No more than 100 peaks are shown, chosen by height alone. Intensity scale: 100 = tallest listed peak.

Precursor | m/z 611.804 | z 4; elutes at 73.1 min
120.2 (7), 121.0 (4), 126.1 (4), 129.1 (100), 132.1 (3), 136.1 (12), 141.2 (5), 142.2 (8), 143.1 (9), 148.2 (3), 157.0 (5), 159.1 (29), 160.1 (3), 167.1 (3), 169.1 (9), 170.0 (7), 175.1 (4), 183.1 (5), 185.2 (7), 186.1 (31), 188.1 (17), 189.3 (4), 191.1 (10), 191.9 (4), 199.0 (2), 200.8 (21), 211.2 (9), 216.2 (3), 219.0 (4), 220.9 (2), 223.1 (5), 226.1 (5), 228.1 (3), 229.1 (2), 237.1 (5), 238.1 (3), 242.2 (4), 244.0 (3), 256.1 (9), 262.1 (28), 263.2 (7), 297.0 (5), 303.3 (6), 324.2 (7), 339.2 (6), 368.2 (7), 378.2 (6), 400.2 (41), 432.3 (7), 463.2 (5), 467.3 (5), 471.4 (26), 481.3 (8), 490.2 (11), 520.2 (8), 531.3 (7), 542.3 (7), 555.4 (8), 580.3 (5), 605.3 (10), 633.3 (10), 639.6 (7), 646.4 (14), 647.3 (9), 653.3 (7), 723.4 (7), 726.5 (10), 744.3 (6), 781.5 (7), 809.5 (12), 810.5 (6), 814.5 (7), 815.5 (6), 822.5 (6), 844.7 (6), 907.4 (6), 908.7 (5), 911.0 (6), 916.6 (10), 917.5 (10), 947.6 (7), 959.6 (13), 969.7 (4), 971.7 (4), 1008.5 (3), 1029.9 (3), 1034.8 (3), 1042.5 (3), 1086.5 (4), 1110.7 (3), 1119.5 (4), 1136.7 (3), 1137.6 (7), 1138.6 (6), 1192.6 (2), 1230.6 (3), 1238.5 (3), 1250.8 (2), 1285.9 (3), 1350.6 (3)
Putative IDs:
1. ETHLGDWQGLTHLEVDAAAPGAR | 99%
Modifications: none
Molecular formula: C106H162N32O35
Calculated mass: 2443.1880 Da
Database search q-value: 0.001
Species: Mycolicibacterium smegmatis
Precursor neutral mass: 2443.187 Da
Order not fixed by the main ion series: E1-H3, G5-D6, W7-L10, H12-D16, G21-A22
Marked peaks: [(400.2, "y4"), (159.1, "imm. W"), (471.4, "y5"), (200.8, "y4^2"), (809.5, "b14^2 or y9-18"), (916.6, "b16^2"), (481.3, "b4"), (653.3, "b6"), (542.3, "y6"), (368.2, "b3"), (1137.6, "b10"), (303.3, "y3"), (1119.5, "b10-18"), (175.1, "y1"), (1238.5, "b11")]

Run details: Species sampled: Mycolicibacterium smegmatis. Sample details: material: whole cells; medium: Middlebrook 7H9; time: mid-exponential phase (OD600 0.8); genotype: wild type. enzyme=trypsin. MS instrument: Orbitrap Fusion. Expect fragment mass errors of up to 0.5 m/z.